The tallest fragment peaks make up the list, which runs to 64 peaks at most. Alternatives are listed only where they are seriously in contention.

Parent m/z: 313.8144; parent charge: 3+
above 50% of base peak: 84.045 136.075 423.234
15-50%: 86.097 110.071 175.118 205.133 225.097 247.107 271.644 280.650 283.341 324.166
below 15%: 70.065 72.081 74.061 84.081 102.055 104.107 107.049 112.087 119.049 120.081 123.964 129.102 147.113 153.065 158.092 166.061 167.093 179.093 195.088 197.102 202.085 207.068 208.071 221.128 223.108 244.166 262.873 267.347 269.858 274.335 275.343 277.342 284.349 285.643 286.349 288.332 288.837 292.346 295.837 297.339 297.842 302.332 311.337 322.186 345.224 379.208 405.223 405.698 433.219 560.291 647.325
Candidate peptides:
1) EYSHTFR (prob. 99%)
Elemental formula: C42H58N12O13 | Monoisotopic mass: 938.4246 Da | Precursor error: -3.5 ppm | Cleavages seen: 6 of 6 | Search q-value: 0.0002 | Source protein: Small ribosomal subunit protein mS39 (Ptcd3, Q14C51) | Taxon: Mus musculus
Identified fragments: 175.118 y1, 322.186 y2, 423.234 y3, 560.291 y4, 280.650 y4^2+, 647.325 y5, 324.166 y5^2+, 405.698 y6^2+, 158.092 y1-NH3, 405.223 y3-H2O, 271.644 y4-H2O^2+, 102.055 a1, 197.102 int(SH-CO), 225.097 int(SH), 74.061 Imm-T, 84.045 Imm-E-H2O, 110.071 Imm-H, 112.087 Imm-R-NH3, 120.081 Imm-F, 136.075 Imm-Y

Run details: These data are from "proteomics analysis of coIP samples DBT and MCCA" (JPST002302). The sample is from Mus musculus. The sample: genotype: wild type; treatment: anti-DBT antibody pull-down. Enzymatic digestion was performed using trypsin. Fragmentation was carried out by HCD, with Q Exactive as the instrument.